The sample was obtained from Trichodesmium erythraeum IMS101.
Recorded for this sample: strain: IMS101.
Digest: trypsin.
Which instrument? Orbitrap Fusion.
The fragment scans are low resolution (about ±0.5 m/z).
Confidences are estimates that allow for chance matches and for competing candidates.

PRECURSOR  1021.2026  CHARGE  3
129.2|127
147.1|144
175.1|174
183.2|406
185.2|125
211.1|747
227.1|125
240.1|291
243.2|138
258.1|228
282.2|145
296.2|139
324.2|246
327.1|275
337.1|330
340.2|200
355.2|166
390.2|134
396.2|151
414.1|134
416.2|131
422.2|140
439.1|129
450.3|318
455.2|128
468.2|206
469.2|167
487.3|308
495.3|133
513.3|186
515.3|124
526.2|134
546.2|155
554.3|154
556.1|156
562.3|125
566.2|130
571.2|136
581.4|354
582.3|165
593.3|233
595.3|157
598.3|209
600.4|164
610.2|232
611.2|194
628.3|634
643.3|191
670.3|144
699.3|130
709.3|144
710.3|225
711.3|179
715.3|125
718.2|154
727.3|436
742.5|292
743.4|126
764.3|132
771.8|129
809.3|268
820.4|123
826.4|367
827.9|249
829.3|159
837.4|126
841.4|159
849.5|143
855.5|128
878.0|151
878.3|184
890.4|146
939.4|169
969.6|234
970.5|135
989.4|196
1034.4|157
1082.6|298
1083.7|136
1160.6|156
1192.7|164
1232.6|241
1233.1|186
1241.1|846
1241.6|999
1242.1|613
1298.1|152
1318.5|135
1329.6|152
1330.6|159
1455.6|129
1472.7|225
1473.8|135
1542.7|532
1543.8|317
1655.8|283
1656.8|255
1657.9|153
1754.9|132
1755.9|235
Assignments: y1+ at 147.1; y3+ at 390.2; y4+ at 487.3; y5+ at 643.3; y6+ at 742.5; y7+ at 855.5; y8+ at 969.6; y9+ at 1082.6; y12+ at 1455.6; y13+ at 1542.7; y13++ at 771.8; y13+++ at 515.3; y14+ at 1655.8; y15+ at 1754.9; y15++ at 878.3; y18++ at 1034.4; y21++ at 1192.7; y22++ at 1241.6; y23++ at 1298.1; b2+ at 258.1; b3+ at 355.2; b4+ at 468.2; b5+ at 581.4; b21++ at 1160.6; y1-H2O+ at 129.2; y7-H2O+ at 837.4; b2-H2O+ at 240.1; b3-H2O+ at 337.1; b4-H2O+ at 450.3; b8-NH3+ at 890.4; a3+ at 327.1; b5+ isotope at 582.3; y6+ isotope at 743.4; y8+ isotope at 970.5; y9+ isotope at 1083.7; y13+ isotope at 1543.8; y14+ isotope at 1656.8
Top candidate: EQPLIPDNSVDVVISNC[+57.0215]VLNLVRPQDK
Match confidence: 0.99
Mods: carbamidomethylation on C17
Molecular formula: C132H221N37O44S
Share of listed intensity explained: 39%
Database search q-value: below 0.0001
Protein: Arsenite methyltransferase (Tery_1991, Q113T2)
Location: 182-208
Protein's organism: Trichodesmium erythraeum